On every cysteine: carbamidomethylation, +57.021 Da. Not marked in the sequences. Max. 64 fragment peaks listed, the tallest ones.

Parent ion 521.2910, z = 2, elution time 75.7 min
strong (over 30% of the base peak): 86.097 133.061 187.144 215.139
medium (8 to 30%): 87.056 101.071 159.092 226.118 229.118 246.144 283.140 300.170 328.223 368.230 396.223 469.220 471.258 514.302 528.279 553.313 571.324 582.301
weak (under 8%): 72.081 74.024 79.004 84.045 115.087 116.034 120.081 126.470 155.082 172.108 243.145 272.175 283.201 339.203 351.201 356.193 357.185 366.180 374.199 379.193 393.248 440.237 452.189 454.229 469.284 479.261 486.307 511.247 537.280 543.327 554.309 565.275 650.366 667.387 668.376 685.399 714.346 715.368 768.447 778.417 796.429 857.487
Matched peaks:
133.061 y1+ +N
246.144 y2+ +L
374.199 y3+ +Q
471.258 y4+ +P
528.279 y5+ +G
215.139 b2+ +TI
328.223 b3+ +L
514.302 b4+ +W
571.324 b5+ +G
668.376 b6+ +P
796.429 b7+ +Q
116.034 y1-NH3+
229.118 y2-NH3+
356.193 y3-H2O+
454.229 y4-NH3+
511.247 y5-NH3+
553.313 b5-H2O+
650.366 b6-H2O+
778.417 b7-H2O+
187.144 a2+
486.307 a4+
543.327 a5+
155.082 int(GP)
226.118 int(PQ)
272.175 int(LW-CO)
283.140 int(GPQ)
300.170 int(LW)
339.203 int(PQL)
396.223 int(GPQL)
469.220 int(WGPQ)
84.045 imm. Q-NH3
86.097 imm. L/I
87.056 imm. N
101.071 imm. Q
159.092 imm. W
Putative IDs:
- TILWGPQLN | 99%
Mods: none | Molecular formula: C49H76N12O13 | Monoisotopic mass: 1040.5655 Da | Error: +1.9 ppm | Cleavages seen: 7 of 8 | Protein: Beta-glucosidase cel3A (SMACR_05638, A0A8S8ZIP8) | Protein positions: 289-297 | Stretches of unproven order: T1-I2

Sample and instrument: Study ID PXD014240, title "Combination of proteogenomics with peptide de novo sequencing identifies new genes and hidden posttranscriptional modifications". Sample from Sordaria macrospora. Recorded for this sample: strain: R19027 (wild type); genotype: wild type; genome: PRJNA391581; material: mycelium; time: 7 days; medium: BMM liquid medium; method: trypsin digestion, pH 8. Digestion of the proteins employed trypsin.